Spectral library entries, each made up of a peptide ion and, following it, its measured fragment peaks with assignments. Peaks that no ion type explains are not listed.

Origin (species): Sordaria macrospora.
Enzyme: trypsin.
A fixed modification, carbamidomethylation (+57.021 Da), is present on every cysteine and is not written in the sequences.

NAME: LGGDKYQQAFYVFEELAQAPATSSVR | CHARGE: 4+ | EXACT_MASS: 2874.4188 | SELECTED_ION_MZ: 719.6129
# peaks
* 235.142 -> 1 "internal YV-CO"
* 247.144 -> 1 "internal VF"
* 249.123 -> 1 "internal FE-CO"
* 259.092 -> 3 "internal EE"
* 263.140 -> 1 "internal YV"
* 270.145 -> 1 "internal PAT"
* 277.118 -> 7 "internal FE"
* 311.137 -> 1 "internal FY"
* 350.191 -> 2 "y7-H2O++"
* 388.151 -> 1 "internal FEE-H2O"
* 406.160 -> 7 "internal FEE"
* 410.208 -> 1 "internal FYV"
* 445.721 -> 1 "b8++"
* 448.253 -> 2 "y4"
* 549.299 -> 6 "y5"
* 620.336 -> 8 "y6"
* 634.318 -> 2 "b6"
* 636.313 -> 4 "b11++"
* 699.376 -> 1 "y7-H2O"
* 700.362 -> 2 "y7-NH3"
* 717.390 -> 100 "y7"
* 762.373 -> 4 "b7"
* 788.426 -> 24 "y8"
* 890.434 -> 4 "b8"
* 899.448 -> 4 "y9-NH3"
* 916.483 -> 17 "y9"
* 961.476 -> 11 "b9"
* 987.522 -> 13 "y10"
* 1100.607 -> 1 "y11"
* 1108.546 -> 14 "b10"
* 1271.599 -> 9 "b11"
* 1370.674 -> 14 "b12"
* 1517.720 -> 1 "b13"
* 1646.761 -> 3 "b14"
* 1775.821 -> 6 "b15"
Estimated confidence: 99%

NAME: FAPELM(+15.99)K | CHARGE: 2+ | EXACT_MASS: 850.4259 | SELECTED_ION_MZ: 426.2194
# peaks
* 70.066 -> 29 "Imm-P"
* 84.045 -> 4 "Imm-E-H2O"
* 84.081 -> 11 "Imm-K-NH3"
* 86.097 -> 21 "Imm-L/I"
* 102.056 -> 1 "Imm-E"
* 120.081 -> 100 "Imm-F"
* 129.102 -> 17 "y1-H2O"
* 130.087 -> 4 "y1-NH3"
* 147.113 -> 6 "y1"
* 191.118 -> 67 "a2"
* 199.108 -> 6 "internal PE-CO"
* 219.113 -> 23 "b2"
* 227.103 -> 10 "internal PE"
* 230.150 -> 3 "y2-CH4SO"
* 261.128 -> 1 "internal LM(+15.99)"
* 285.168 -> 22 "y5-CH4SO++"
* 294.148 -> 10 "y2"
* 308.163 -> 2 "y5-H2O++"
* 317.167 -> 78 "y5++"
* 340.188 -> 7 "internal PEL"
* 343.235 -> 5 "y3-CH4SO"
* 407.232 -> 16 "y3"
* 472.278 -> 4 "y4-CH4SO"
* 487.221 -> 4 "internal PELM(+15.99)"
* 518.266 -> 2 "y4-H2O"
* 536.275 -> 9 "y4"
* 569.330 -> 24 "y5-CH4SO"
* 633.328 -> 33 "y5"
* 640.365 -> 1 "y6-CH4SO"
Estimated confidence: 99%

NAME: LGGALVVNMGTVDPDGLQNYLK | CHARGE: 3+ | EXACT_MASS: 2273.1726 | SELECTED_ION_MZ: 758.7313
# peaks
* 171.111 -> 5 "b2"
* 228.134 -> 11 "b3"
* 271.177 -> 11 "a4"
* 299.172 -> 19 "b4"
* 412.253 -> 6 "b5"
* 483.329 -> 4 "a6"
* 511.321 -> 15 "b6"
* 537.296 -> 5 "y4"
* 610.392 -> 6 "b7"
* 665.365 -> 8 "y5"
* 778.432 -> 4 "y6"
* 835.463 -> 29 "y7"
* 950.488 -> 13 "y8"
* 988.524 -> 6 "y18++"
* 1047.546 -> 100 "y9"
* 1162.567 -> 12 "y10"
Estimated confidence: 99%

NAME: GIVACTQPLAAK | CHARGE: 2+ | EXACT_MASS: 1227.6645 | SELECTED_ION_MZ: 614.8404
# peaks
* 86.097 -> 59 "Imm-L/I"
* 101.071 -> 12 "Imm-Q"
* 129.102 -> 24 "y1-H2O"
* 130.086 -> 12 "y1-NH3"
* 133.043 -> 12 "Imm-C(cam)"
* 143.118 -> 90 "a2"
* 147.112 -> 20 "y1"
* 171.112 -> 93 "b2"
* 201.123 -> 9 "y2-NH3"
* 218.150 -> 22 "y2"
* 230.113 -> 8 "internal TQ"
* 232.075 -> 13 "internal AC"
* 270.181 -> 62 "b3"
* 282.182 -> 11 "internal PLA"
* 289.187 -> 17 "y3"
* 313.223 -> 5 "a4"
* 341.218 -> 10 "b4"
* 353.219 -> 4 "internal PLAA"
* 390.144 -> 6 "internal CTQ"
* 444.732 -> 12 "y8++"
* 499.322 -> 87 "y5"
* 610.353 -> 17 "y6-NH3"
* 627.380 -> 9 "y6"
* 728.430 -> 58 "y7"
* 888.457 -> 79 "y8"
* 959.496 -> 100 "y9"
* 1058.563 -> 21 "y10"
Estimated confidence: 99%